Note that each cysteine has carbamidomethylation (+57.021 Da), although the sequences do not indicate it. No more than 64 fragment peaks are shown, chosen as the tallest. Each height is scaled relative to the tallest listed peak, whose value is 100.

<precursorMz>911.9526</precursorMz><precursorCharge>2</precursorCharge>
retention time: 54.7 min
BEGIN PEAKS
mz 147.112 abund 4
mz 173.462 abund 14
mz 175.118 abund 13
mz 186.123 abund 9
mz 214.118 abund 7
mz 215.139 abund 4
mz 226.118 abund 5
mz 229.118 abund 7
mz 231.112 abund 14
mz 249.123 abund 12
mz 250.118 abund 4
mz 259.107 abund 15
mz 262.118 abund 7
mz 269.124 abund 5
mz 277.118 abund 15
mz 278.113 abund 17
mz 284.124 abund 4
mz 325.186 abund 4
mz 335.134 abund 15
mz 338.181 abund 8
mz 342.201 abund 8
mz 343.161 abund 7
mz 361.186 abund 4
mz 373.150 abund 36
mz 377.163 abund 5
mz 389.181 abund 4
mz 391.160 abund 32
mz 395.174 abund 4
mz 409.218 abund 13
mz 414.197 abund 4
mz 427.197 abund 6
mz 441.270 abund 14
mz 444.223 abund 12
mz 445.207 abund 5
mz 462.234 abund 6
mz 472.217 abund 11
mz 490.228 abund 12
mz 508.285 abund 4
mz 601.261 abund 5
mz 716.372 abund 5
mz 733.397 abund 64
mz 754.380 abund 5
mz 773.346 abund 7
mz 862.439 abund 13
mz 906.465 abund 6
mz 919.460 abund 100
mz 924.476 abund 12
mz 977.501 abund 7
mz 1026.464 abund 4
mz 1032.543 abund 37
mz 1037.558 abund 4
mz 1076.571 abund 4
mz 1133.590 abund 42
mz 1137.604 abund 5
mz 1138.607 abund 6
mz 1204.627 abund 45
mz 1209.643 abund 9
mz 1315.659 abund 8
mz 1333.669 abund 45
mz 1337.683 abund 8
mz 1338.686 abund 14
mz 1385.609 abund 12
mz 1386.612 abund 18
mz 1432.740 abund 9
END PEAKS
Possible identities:
  EFNVEATIGEPQVAYR (prob. 99%)
Elemental formula: C81H123N21O27 | Calculated mass: 1821.8897 Da | Cleavages seen: 13 of 15 | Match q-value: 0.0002 | Measured neutral mass: 1821.891 Da
Assignments:
mz,ion
175.118,y1+
186.123,int. NV-CO
214.118,int. NV
215.139,int. TI
226.118,int. PQ
229.118,int. VE
249.123,a2+
259.107,b2-H2O+
262.118,int. FN
277.118,b2+
284.124,int. GEP
325.186,int. PQV
338.181,y2+
343.161,int. NVE
361.186,int. FNV
373.150,b3-H2O+
391.160,b3+
409.218,y3+
414.197,int. NVEA
462.234,a4+
472.217,b4-H2O+
490.228,b4+
508.285,y4+
601.261,b5-H2O+
716.372,y6-NH3+
733.397,y6+
773.346,b7-H2O+
862.439,y7+
919.460,y8+
1032.543,y9+
1133.590,y10+
1204.627,y11+
1315.659,y12-H2O+
1333.669,y12+
1432.740,y13+

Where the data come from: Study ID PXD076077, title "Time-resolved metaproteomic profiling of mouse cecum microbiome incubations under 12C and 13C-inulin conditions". Cleavage enzyme: trypsin. How were the spectra acquired? On Orbitrap Fusion, using HCD.